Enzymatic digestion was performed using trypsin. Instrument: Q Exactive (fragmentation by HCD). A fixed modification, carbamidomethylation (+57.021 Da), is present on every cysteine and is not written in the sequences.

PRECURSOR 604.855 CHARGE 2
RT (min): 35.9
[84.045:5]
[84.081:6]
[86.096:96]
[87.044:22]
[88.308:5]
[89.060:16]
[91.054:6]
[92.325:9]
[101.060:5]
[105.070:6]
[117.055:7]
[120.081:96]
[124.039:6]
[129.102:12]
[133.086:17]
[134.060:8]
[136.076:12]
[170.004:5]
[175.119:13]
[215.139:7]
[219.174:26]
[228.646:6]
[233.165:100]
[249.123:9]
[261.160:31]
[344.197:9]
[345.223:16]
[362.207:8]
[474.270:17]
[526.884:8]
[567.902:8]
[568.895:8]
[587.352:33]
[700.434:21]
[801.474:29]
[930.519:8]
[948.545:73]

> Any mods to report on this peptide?
Modifications to report: none.

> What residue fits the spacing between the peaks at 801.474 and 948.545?
The step is 147.071; phenylalanine (F) has residue mass 147.068 and matches it.

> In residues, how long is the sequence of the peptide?
Peptide length = 10 residues.

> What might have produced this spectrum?
FIFTLIEGLR - 0.99

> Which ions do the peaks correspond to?
E-H2O immonium	84.045
L/I immonium	86.096
F immonium	120.081
y1+	175.119
internal TL	215.139
a2+	233.165
internal FT	249.123
b2+	261.160
internal IFT-H2O	344.197
y3+	345.223
internal IFT	362.207
y4+	474.270
y5+	587.352
y6+	700.434
y7+	801.474
y8+	948.545

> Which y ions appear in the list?
y1, y3, y4, y5, y6, y7 and y8.

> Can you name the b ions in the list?
b2.

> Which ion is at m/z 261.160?
m/z 261.160 is labelled b2+, which refers to the first 2 residues (FI), charge 1+.